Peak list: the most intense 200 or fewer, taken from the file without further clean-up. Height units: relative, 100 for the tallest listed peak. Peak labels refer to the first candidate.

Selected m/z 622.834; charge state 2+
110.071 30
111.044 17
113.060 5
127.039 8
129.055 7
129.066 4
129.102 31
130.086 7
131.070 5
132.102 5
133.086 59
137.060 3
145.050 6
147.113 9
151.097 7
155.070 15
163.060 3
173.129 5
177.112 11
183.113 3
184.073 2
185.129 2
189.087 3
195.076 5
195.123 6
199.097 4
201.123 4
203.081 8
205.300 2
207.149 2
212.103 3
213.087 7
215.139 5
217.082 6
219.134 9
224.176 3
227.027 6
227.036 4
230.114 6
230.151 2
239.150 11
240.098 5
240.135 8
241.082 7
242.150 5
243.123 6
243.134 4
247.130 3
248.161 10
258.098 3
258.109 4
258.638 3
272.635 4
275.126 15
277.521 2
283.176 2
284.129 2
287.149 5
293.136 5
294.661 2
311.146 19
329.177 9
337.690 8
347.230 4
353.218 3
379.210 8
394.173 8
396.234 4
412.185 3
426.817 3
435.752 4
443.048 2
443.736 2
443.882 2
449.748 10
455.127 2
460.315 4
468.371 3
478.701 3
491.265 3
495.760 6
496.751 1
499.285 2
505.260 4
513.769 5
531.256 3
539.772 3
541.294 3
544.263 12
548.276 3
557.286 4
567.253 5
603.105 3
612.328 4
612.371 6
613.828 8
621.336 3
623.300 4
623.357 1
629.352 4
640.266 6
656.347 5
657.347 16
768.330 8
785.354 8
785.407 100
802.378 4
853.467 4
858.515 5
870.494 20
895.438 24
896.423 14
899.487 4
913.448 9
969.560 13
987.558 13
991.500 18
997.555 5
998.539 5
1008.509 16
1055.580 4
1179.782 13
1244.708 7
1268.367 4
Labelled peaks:
- y1 +L, 132.102
- y2 +S, 219.134
- y4 +KL, 460.315
- y7 +NRQ, 858.515
- y8 +E, 987.558
- b2 +QE, 258.109
- b6, 785.354
- b7 +K, 913.448
- b8²⁺ +L, 513.769
- b9²⁺ +S, 557.286
- y2-H2O, 201.123
- b2-H2O, 240.098
- b2-NH3, 241.082
- b5-NH3, 640.266
- b6-NH3, 768.330
- b7-H2O, 895.438
- b7-NH3, 896.423
- b8-NH3²⁺, 505.260
- b9-H2O²⁺, 548.276
- a2, 230.114
- parent-H2O²⁺, 613.828
Candidate sequences:
1. QEENRQKLSL (99%)
Formula: C51H89N17O19 | Intensity explained: 16% | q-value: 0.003

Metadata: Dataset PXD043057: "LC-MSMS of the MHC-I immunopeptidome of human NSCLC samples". The analysed material came from Homo sapiens. Measurement was carried out with no protease digestion. The instrument used was orbitrap.